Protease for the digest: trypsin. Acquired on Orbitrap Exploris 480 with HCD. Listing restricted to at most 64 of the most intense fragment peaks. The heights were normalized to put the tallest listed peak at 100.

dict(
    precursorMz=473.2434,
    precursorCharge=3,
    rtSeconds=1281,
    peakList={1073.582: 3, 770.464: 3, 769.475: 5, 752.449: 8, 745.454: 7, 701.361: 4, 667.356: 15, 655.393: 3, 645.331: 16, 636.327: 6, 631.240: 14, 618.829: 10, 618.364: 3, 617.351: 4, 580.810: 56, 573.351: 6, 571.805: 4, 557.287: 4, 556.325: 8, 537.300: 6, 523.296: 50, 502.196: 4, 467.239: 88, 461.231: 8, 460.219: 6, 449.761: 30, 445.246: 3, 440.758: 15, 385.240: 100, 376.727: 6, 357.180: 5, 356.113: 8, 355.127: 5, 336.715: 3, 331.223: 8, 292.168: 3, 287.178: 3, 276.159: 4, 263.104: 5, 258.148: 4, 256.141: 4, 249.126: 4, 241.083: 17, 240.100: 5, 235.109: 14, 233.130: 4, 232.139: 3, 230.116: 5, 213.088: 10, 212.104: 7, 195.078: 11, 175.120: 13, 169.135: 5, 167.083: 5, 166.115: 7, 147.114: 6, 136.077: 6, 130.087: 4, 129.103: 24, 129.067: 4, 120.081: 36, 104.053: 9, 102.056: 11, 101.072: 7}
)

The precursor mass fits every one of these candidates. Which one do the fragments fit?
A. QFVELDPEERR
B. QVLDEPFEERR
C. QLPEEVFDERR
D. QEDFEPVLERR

Candidate D. b and y ions matched: 4 for A, 4 for B, 4 for C and 12 for D.

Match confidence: near certain, 99%
Peaks accounted for:
101.07 a1
102.06 imm. E
120.08 imm. F
166.12 y2++
175.12 y1
230.12 a2
235.11 int DF-CO
240.10 b2-H2O
241.08 b2-NH3
263.10 int DF
287.18 y4++
331.22 y2
336.72 y5++
355.13 b3-H2O
356.11 b3-NH3
376.73 y6-NH3++
385.24 y6++
440.76 y7-H2O++
449.76 y7++
467.24 precursor-H2O+++
502.20 b4-H2O
523.30 y8++
556.33 y4-NH3
571.81 y9-H2O++
573.35 y4
580.81 y9++
631.24 b5-H2O
636.33 y10-H2O++
645.33 y10++
655.39 y5-NH3
752.45 y6-NH3
769.48 y6